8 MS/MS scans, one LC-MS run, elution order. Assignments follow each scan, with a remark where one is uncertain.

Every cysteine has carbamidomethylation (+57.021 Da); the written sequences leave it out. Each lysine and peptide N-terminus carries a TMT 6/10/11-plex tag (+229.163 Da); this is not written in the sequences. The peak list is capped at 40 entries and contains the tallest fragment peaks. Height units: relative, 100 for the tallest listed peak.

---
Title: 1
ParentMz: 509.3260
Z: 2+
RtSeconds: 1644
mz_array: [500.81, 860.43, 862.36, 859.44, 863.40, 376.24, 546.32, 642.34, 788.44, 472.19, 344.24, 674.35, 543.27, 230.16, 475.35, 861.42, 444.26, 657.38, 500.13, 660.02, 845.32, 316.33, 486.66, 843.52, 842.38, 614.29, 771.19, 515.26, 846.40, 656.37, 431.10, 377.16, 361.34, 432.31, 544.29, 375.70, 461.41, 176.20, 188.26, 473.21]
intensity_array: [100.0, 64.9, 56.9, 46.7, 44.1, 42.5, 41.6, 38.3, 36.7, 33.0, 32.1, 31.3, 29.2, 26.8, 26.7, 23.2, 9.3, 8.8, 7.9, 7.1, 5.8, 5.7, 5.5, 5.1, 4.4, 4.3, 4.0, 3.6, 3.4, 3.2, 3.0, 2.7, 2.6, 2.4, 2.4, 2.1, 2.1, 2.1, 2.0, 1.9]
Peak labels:
376.24  y1
475.35  y2
546.32  y3
472.19  b4
543.27  b5
642.34  b6
444.26  a4
515.26  a5
614.29  a6
377.16  y1 isotope
473.21  b4 isotope
544.29  b5 isotope
Assignment: AGGGAVK
How sure: 30%

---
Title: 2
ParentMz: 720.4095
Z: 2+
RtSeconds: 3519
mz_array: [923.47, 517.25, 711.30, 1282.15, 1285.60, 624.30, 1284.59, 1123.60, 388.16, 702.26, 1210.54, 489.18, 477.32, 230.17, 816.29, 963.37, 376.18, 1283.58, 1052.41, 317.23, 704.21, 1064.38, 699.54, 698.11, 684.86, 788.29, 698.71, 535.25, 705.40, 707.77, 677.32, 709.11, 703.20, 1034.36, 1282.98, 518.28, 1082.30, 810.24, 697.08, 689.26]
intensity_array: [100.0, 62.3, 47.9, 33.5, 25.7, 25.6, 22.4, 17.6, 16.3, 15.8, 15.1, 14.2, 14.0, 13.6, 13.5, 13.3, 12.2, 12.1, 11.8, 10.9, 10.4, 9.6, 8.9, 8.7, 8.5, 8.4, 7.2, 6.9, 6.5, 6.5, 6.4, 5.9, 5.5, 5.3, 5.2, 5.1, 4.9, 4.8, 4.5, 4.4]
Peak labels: none
Assignment: none found

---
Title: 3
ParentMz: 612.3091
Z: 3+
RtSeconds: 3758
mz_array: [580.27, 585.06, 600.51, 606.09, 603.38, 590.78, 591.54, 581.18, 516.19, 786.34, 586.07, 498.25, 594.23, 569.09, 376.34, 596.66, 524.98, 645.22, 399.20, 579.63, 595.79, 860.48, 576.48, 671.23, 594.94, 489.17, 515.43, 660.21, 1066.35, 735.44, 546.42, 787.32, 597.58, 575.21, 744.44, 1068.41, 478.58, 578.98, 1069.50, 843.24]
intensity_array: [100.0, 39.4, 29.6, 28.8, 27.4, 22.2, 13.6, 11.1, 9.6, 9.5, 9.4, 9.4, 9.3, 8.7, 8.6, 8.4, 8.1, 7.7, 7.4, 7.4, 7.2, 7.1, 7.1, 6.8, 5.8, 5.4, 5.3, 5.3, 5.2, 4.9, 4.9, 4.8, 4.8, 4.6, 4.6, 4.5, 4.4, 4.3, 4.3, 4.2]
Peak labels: none
Assignment: unknown

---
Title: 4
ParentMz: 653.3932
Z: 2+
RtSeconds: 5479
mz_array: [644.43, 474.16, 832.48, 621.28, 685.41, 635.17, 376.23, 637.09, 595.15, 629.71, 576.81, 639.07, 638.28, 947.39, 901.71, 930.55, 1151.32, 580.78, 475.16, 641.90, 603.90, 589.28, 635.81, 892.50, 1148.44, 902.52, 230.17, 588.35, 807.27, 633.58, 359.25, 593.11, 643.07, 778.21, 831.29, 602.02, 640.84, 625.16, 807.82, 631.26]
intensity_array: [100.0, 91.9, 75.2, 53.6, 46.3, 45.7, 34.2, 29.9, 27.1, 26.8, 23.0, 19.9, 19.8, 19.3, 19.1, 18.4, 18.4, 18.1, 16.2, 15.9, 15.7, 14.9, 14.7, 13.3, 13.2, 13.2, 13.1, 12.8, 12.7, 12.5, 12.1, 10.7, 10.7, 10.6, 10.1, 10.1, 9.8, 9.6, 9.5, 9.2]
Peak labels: none
Assignment: no reliable match

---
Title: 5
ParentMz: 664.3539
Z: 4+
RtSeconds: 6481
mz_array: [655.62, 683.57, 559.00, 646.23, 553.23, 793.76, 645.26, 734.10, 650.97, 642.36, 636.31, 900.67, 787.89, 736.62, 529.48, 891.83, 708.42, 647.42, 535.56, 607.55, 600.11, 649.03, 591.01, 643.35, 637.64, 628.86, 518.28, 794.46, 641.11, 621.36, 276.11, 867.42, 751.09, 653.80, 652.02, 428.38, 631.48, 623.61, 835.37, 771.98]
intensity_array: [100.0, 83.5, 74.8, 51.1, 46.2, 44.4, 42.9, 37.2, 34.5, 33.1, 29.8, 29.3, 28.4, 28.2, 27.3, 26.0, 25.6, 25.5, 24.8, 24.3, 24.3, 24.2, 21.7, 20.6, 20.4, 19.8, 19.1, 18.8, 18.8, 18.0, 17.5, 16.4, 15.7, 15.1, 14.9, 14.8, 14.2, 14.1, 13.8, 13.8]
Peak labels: none
Assignment: unassigned

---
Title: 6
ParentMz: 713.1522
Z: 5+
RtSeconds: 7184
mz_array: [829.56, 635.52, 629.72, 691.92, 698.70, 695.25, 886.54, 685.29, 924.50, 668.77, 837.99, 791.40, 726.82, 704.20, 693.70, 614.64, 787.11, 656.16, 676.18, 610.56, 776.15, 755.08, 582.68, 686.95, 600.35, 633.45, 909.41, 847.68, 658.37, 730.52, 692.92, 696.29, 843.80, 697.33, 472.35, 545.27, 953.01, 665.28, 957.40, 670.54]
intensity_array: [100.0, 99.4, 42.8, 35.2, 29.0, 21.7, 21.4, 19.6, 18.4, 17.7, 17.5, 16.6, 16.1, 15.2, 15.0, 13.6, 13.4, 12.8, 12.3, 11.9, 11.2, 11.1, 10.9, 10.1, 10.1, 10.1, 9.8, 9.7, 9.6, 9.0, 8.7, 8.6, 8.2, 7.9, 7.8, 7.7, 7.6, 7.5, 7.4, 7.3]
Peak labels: none
Assignment: unknown

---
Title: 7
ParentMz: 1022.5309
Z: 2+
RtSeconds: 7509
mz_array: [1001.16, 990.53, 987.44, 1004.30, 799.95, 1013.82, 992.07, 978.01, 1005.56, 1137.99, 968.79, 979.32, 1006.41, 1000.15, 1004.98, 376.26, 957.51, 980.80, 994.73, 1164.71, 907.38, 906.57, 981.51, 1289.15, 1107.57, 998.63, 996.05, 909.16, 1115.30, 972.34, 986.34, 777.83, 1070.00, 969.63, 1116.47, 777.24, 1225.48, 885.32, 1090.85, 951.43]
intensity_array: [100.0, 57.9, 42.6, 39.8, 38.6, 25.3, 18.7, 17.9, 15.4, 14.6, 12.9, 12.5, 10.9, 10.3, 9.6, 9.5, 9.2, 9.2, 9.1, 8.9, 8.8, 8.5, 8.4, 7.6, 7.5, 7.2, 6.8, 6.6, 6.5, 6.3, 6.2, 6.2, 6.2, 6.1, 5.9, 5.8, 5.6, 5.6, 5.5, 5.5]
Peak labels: none
Assignment: no confident match

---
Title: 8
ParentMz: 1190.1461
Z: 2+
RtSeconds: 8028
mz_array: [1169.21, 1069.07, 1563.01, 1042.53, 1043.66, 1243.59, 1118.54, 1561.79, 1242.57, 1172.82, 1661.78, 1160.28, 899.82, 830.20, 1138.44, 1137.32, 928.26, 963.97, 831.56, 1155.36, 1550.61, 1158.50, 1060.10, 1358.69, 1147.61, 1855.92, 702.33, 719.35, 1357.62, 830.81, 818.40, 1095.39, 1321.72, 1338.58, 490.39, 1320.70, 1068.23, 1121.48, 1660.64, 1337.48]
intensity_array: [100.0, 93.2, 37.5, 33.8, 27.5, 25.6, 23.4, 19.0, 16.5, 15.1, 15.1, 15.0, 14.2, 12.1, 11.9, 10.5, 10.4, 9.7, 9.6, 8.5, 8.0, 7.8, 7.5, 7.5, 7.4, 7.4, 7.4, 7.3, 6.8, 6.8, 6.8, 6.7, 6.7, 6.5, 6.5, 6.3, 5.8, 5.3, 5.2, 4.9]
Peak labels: none
Assignment: no peptide assigned

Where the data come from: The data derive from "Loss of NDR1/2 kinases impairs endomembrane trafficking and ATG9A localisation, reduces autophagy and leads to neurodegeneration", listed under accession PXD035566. The analysed material came from Mus musculus. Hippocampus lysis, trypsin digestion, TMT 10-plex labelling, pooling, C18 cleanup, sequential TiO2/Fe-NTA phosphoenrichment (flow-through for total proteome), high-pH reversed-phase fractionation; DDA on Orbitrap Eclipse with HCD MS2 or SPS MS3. Conditions of this sample: strain: C57BL/6J background; material: hippocampus; time: postnatal day 20; extract: total proteome (phospho-enrichment flow-through), high-pH reversed-phase fraction; tmt mix: 5 control and 5 Ndr1/2 double knockout hippocampi; fraction: high-pH fraction 4. Digestion of the proteins employed trypsin. MS2 spectra: CID, acquired on Orbitrap Eclipse. Fragment masses are of low resolution, good to about 0.5 m/z.